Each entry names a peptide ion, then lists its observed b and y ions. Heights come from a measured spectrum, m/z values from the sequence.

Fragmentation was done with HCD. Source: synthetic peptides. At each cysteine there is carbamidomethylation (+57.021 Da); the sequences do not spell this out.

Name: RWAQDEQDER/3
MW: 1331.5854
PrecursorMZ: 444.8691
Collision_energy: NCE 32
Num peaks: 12
175.119 51 y1
271.645 3 b4++
304.162 82 y2
343.188 28 b2
414.225 100 b3
419.188 84 y3
542.283 52 b4
547.247 82 y4
657.310 92 b5
676.290 29 y5
786.353 18 b6
791.317 31 y6

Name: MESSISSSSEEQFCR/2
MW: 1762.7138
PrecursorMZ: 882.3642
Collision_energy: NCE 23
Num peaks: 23
175.119 4 y1
261.090 24 b2
335.150 13 y2
348.122 13 b3
435.154 12 b4
482.218 14 y3
548.238 18 b5
610.277 13 y4
635.271 8 b6
665.291 3 y11++
722.303 3 b7
739.319 15 y5
752.323 20 y13++
809.335 2 b8
816.844 2 y14++
868.362 11 y6
955.394 21 y7
1042.426 38 y8
1129.458 37 y9
1216.490 100 y10
1329.574 7 y11
1416.606 7 y12
1503.638 4 y13

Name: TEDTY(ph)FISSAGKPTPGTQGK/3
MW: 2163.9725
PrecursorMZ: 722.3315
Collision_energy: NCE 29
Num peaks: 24
147.113 8 y1
204.134 11 y2
231.098 71 b2
332.193 7 y3
346.124 25 b3
393.211 6 y8++
447.172 9 b4
521.288 7 y11++
564.804 11 y12++
587.315 60 y6
608.320 49 y13++
664.862 21 y14++
688.362 6 y7
690.202 5 b5
738.396 51 y15++
785.415 100 y8
837.270 8 b6
859.911 39 y16++
910.435 29 y17++
967.948 100 y18++
970.532 26 y10
1041.569 12 y11
1128.601 16 y12
1215.633 32 y13

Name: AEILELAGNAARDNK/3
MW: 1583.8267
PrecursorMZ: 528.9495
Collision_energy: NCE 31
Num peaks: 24
147.113 13 y1
201.087 78 b2
261.156 23 y2
314.171 37 b3
376.183 2 y3
394.704 2 y7++
423.215 17 y8++
427.255 9 b4
458.733 32 y9++
515.275 54 y10++
532.284 3 y4
556.298 3 b5
579.797 80 y11++
603.321 8 y5
636.339 100 y12++
669.382 2 b6
674.358 8 y6
692.881 65 y13++
757.402 6 y14++
788.401 6 y7
845.422 26 y8
916.460 23 y9
1029.544 9 y10
1158.586 4 y11

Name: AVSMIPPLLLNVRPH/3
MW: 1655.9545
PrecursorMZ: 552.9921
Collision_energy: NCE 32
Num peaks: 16
156.077 3 y1
171.113 9 b2
253.130 4 y2
258.145 6 b3
389.185 2 b4
409.231 1 y3
508.299 2 y4
529.827 10 y9++
578.353 100 y10++
622.342 6 y5
634.896 1 y11++
735.426 7 y6
848.510 5 y7
961.594 3 y8
1058.647 8 y9
1155.700 8 y10

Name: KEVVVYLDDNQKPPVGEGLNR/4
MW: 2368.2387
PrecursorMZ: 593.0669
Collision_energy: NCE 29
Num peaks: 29
175.119 22 y1
289.162 9 y2
357.213 13 b3
402.246 10 y3
421.230 7 y8++
436.905 6 y12+++
456.282 21 b4
459.267 51 y4
469.756 45 y9++
510.272 5 b13+++
531.279 6 b9++
533.804 29 y10++
555.350 83 b5
588.310 19 y5
597.833 7 y11++
645.331 100 y6
654.855 25 y12++
712.368 28 y13++
716.378 12 b12++
718.413 100 b6
744.400 13 y7
764.904 22 b13++
769.882 80 y14++
826.424 19 y15++
831.497 9 b7
841.453 16 y8
907.955 8 y16++
938.505 80 y9
1066.600 8 y10

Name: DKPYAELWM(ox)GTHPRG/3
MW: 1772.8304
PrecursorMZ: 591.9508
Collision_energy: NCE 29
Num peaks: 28
232.140 2 y2
233.630 2 y4++
244.129 20 b2
312.664 2 y6++
329.193 26 y3
341.182 1 b3
386.182 6 y7++
466.252 10 y4
479.222 9 y8++
504.245 2 b4
535.764 5 y9++
567.300 4 y5
575.282 3 b5
575.766 2 b9++
600.285 7 y10++
624.321 24 y6
635.803 15 y11++
704.325 3 b6
717.335 13 y12++
723.330 1 b12++
765.862 100 y13++
771.357 12 y7
817.409 6 b7
957.436 9 y8
1003.488 2 b8
1070.520 3 y9
1199.563 2 y10
1270.600 1 y11

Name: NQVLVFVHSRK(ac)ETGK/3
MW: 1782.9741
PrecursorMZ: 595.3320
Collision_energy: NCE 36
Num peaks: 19
147.113 10 y1
204.134 10 y2
243.109 60 b2
305.182 17 y3
342.177 22 b3
455.261 2 b4
492.765 40 y8++
542.299 26 y9++
604.330 2 y5
615.833 76 y10++
665.367 71 y11++
721.909 100 y12++
760.431 6 y6
771.444 53 y13++
847.463 30 y7
984.522 53 y8
1083.591 19 y9
1230.659 21 y10
1329.727 5 y11

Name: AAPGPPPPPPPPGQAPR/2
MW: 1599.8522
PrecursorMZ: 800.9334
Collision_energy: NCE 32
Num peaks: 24
240.134 2 b3
297.156 4 b4
343.209 1 y3
394.208 7 b5
410.227 12 y8++
458.754 35 y9++
491.261 5 b6
507.280 50 y10++
555.806 93 y11++
588.314 2 b7
604.333 74 y12++
625.342 2 y6
652.859 100 y13++
681.370 5 y14++
722.394 6 y7
729.896 35 y15++
765.415 3 y16++
819.447 11 y8
916.500 27 y9
1013.553 42 y10
1110.605 70 y11
1207.658 52 y12
1304.711 4 y13
1361.732 9 y14